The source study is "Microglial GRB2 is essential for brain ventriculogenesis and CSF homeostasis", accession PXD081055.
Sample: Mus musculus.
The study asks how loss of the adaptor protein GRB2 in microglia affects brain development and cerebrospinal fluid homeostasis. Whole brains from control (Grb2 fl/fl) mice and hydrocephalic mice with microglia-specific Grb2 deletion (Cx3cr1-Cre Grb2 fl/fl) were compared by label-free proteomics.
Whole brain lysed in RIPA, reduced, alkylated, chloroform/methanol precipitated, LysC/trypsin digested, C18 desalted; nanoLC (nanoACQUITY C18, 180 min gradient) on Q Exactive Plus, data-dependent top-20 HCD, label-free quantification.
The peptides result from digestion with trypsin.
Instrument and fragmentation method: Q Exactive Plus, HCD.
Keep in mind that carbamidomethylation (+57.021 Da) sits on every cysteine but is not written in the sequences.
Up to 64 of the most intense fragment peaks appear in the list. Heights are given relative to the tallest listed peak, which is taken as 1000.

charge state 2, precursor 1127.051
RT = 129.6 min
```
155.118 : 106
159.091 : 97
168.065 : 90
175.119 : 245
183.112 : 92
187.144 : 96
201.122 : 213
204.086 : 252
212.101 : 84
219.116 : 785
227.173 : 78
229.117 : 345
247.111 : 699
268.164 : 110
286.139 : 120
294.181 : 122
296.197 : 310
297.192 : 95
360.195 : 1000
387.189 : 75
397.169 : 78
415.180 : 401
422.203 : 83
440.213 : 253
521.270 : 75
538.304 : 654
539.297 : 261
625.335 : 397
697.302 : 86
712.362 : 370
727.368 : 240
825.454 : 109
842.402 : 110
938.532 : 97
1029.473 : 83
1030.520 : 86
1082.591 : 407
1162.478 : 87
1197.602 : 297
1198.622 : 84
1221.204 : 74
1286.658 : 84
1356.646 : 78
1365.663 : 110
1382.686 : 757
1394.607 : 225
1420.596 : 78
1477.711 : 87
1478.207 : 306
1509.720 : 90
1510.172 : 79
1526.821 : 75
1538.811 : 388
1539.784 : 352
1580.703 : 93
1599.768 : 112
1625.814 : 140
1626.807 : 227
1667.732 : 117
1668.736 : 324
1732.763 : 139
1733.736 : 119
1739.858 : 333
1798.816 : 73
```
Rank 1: VEGEVNSGVGQDGSLLSSPFFK (99%)
Theoretical neutral mass: 2252.0961 Da | Matched intensity: 43% | Backbone bonds with an ion: 15 of 21 | From protein: Predicted gene, 58354 (Gm58354, A0AAQ4VMW9) | Protein positions: 28-49 | Precursor neutral mass: 2252.087 Da | Residues the ladder does not order: V1-E2, G8-V9, G10-Q11, G13-S14, P19-F20, F21-K22
Annotation: 1382.686 = y13; 538.304 = y4; 1082.591 = y10; 415.180 = b4; 625.335 = y5; 1538.811 = y15; 712.362 = y6; 229.117 = b2; 1739.858 = y17; 1197.602 = y11; 1626.807 = y16 13C; 201.122 = a2; 1625.814 = y16; 294.181 = y2; 286.139 = b3; 1365.663 = y13-NH3; 825.454 = y7; 938.532 = y8; 697.302 = b7-H2O; 397.169 = b4-H2O; 227.173 = internal LL; 521.270 = y4-NH3; 387.189 = a4